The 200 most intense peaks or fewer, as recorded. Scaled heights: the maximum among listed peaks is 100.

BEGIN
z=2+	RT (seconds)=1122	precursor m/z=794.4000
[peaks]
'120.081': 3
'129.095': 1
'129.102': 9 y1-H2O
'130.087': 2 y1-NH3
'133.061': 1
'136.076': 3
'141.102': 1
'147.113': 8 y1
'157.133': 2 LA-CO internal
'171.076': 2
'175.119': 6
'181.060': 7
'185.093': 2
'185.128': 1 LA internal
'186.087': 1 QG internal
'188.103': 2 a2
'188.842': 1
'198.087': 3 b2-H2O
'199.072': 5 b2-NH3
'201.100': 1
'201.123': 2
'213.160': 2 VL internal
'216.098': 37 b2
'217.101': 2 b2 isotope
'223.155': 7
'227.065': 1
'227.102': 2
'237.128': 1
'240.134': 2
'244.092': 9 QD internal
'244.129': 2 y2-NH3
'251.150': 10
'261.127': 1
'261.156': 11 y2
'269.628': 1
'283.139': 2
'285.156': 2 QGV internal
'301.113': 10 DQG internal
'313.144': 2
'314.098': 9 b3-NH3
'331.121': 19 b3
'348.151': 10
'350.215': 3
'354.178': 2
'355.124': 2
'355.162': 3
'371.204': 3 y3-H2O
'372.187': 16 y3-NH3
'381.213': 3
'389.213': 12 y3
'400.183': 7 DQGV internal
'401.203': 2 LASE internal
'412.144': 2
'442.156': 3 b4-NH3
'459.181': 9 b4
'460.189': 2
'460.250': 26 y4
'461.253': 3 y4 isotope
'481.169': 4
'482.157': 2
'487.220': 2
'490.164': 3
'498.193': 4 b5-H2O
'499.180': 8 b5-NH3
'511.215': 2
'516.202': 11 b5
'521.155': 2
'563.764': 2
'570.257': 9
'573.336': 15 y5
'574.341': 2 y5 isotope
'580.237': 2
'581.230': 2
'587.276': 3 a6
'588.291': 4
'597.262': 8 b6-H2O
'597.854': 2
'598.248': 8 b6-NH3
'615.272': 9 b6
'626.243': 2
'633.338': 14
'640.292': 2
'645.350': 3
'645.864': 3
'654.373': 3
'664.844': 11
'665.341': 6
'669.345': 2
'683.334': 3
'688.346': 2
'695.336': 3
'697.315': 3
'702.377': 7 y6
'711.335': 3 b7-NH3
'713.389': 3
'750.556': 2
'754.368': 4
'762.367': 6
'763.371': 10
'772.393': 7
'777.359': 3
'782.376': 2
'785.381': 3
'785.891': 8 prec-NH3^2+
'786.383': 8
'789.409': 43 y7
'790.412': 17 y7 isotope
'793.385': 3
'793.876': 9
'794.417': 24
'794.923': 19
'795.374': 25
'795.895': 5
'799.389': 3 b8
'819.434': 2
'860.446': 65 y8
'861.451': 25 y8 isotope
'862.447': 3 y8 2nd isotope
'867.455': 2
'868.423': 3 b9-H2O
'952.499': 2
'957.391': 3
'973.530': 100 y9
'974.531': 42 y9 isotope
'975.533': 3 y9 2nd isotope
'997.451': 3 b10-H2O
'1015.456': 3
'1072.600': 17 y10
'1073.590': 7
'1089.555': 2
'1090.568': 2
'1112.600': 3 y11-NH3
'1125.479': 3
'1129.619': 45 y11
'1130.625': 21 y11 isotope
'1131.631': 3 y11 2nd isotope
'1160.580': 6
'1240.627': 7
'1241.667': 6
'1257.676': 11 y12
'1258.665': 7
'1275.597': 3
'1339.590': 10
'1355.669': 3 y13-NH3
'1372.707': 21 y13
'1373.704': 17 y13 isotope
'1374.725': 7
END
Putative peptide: SQDQGVLASELAQNK, 0.99
Mods: none
Formula: C65H110N20O26
Mass error: -2.9 ppm
Matched intensity: 66%
Backbone bonds with an ion: 13 of 14
From protein: Coiled-coil domain-containing protein 86 (CCDC86, Q9H6F5)
Species: Homo sapiens
Neutral mass: 1586.785 Da
Stretches of unproven order: S1-Q2
Probably co-isolated: HLVDETM[+15.9949]DPFVDR (2+), giving 175.119: y1, 251.150: b2, 350.215: b3, 633.338: y5, 695.336: b6, 957.391: b8, 1125.479: y9, 1339.590: y11

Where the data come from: The biological source of the sample is Homo sapiens. Conditions of this sample: run type: fraction series; strain: HEK293; material: cells; fraction: 06. Fragmentation = HCD.